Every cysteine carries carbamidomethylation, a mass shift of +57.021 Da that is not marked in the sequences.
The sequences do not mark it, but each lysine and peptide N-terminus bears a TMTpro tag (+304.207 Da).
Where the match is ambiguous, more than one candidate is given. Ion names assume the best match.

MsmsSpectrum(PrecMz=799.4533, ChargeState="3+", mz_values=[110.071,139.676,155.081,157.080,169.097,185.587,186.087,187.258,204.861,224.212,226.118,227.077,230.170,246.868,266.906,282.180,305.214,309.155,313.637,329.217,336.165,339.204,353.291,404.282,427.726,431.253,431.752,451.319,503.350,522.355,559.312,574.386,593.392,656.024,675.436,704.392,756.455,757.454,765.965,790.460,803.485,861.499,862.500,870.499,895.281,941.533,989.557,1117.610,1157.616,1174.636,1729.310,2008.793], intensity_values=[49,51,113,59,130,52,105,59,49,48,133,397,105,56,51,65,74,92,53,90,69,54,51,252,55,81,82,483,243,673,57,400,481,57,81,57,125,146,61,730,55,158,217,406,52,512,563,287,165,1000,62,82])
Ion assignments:
- 155.081: internal GP
- 169.097: internal PA
- 186.087: internal QG
- 226.118: internal GPA
- 282.180: internal PAL
- 305.214: cleaved tag
- 339.204: internal GPAL
- 404.282: b1
- 451.319: y1
- 503.350: b2
- 522.355: y2
- 574.386: b3
- 593.392: y3
- 675.436: b4
- 704.392: y11^2
- 756.455: y4
- 790.460: b5
- 861.499: b6
- 870.499: y5
- 941.533: y6
- 989.557: b7
- 1117.610: b8
- 1157.616: b9-17
- 1174.636: b9
Peptide candidates:
1. VVATDAQQGPALANYAAK - 99%
Mods: only the fixed ones
Chemical formula: C94[13C]14H176N24[15N]4O32
Error: +1.0 ppm
Explained intensity: 76%
Bond coverage: 15 of 17
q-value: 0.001
Residues the ladder does not order: P10-L12

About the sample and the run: The enzyme used for digestion was trypsin. Spectrometer: Orbitrap Exploris 480. These are deconvoluted peaks, so an ion of higher charge, the precursor included, can appear at its 1+ m/z.